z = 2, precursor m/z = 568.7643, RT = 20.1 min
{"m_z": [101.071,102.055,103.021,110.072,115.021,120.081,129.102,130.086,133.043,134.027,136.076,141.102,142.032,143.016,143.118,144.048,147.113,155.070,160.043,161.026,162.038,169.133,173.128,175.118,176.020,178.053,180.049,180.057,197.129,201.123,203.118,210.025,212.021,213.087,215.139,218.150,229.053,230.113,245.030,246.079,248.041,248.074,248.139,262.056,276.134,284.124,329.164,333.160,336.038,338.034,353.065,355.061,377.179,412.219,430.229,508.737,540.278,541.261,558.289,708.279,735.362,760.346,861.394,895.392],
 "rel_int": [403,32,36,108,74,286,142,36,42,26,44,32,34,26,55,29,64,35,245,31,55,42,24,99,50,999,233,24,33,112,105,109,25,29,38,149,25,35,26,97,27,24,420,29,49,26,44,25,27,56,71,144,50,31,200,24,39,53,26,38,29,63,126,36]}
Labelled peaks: y1+ = 147.113; y2+ = 218.150; y4+ = 430.229; y5+ = 558.289; y7+ = 760.346; y8+ = 861.394; b2+ = 276.134; b3+ = 377.179; y1-H2O+ = 129.102; y1-NH3+ = 130.086; y2-NH3+ = 201.123; y4-H2O+ = 412.219; y5-H2O+ = 540.278; y5-NH3+ = 541.261; a1+ = 101.071; a2+ = 248.139; internal PDA = 284.124; F immonium = 120.081
Assignment: [+57.0215]-AFTSDQPDAK - 75%

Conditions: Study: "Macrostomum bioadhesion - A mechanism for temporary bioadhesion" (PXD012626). Taxonomy: Macrostomum lignano. The sample: strain: DV1; material: adhesive footprints. The proteins had been digested by trypsin. Instrument and fragmentation method: Q Exactive, HCD.